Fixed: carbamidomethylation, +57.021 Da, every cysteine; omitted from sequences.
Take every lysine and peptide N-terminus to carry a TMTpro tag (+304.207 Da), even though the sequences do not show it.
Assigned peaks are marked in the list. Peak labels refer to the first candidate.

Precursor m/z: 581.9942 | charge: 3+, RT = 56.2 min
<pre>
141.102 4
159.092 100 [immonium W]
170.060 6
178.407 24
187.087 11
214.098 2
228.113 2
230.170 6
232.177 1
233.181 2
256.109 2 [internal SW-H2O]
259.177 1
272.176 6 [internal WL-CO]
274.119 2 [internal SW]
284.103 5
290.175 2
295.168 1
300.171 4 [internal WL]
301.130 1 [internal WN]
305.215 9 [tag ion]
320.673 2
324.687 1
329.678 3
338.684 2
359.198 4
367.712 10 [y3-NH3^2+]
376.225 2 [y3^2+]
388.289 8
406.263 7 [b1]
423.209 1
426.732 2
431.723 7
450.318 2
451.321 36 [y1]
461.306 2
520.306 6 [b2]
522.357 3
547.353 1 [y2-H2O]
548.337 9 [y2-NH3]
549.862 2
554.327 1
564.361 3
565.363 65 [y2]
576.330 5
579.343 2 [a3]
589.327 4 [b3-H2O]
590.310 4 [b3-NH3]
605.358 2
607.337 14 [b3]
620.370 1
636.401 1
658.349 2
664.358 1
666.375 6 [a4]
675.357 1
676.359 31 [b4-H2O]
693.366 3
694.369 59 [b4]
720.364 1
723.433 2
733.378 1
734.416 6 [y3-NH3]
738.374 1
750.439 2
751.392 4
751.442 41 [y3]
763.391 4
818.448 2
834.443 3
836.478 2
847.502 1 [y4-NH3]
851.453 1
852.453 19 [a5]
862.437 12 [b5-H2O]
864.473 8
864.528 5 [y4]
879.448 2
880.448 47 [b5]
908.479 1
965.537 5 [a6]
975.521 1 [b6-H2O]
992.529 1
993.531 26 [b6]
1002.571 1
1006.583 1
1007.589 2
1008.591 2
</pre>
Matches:
1) TNSSWLWNK [almost certain, 99%]
Modified residues: only the fixed ones | Elemental formula: C68[13C]14H124N16[15N]4O21 | Theoretical neutral mass: 1742.9601 Da | Mass error: +0.4 ppm | Matched intensity: 77% | Bonds covered: 8 of 8 | Cleavage: one end was not made by the enzyme

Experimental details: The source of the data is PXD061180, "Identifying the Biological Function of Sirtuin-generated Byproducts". The origin of the sample is Homo sapiens. Experimental condition: strain: HCT116; material: cell lysate; extract: soluble fraction after 48-58 °C heat gradient; multiplexed treatments: water control, O-acetyl-ADP-ribose, ADP-ribose, nicotinamide, NAD, AMP (1 mM each). Proteins were digested with trypsin. The instrument in this experiment was Orbitrap Fusion Lumos; ions were fragmented by HCD.